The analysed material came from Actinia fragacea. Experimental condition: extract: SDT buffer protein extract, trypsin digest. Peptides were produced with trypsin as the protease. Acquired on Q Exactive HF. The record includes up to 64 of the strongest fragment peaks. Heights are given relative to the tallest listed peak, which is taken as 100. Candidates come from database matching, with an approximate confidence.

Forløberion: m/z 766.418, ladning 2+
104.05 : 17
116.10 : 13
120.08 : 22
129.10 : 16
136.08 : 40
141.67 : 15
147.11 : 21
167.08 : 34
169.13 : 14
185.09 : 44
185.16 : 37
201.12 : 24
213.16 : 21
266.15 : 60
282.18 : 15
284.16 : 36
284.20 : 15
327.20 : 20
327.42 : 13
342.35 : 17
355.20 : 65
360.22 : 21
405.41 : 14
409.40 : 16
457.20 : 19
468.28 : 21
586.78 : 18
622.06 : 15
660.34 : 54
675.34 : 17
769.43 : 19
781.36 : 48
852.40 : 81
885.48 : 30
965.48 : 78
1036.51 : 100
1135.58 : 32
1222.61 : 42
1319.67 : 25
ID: VLPSVALANC(cam)FAAAK 99%
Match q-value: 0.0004 | Order not shown by the fragments: V1-L2, N9-F11
Fragment annotation:
m/z 147.11: y1
m/z 360.22: y4
m/z 781.36: y7
m/z 852.40: y8
m/z 965.48: y9
m/z 1036.51: y10
m/z 1135.58: y11
m/z 1222.61: y12
m/z 1319.67: y13
m/z 660.34: y13^2+
m/z 213.16: b2
m/z 129.10: y1-H2O
m/z 201.12: y2-NH3
m/z 185.16: a2
m/z 167.08: internal-PS-H2O
m/z 185.09: internal-PS
m/z 266.15: internal-PSV-H2O
m/z 284.16: internal-PSV
m/z 284.20: internal-VAL
m/z 355.20: internal-PSVA
m/z 468.28: internal-PSVAL
m/z 120.08: immonium F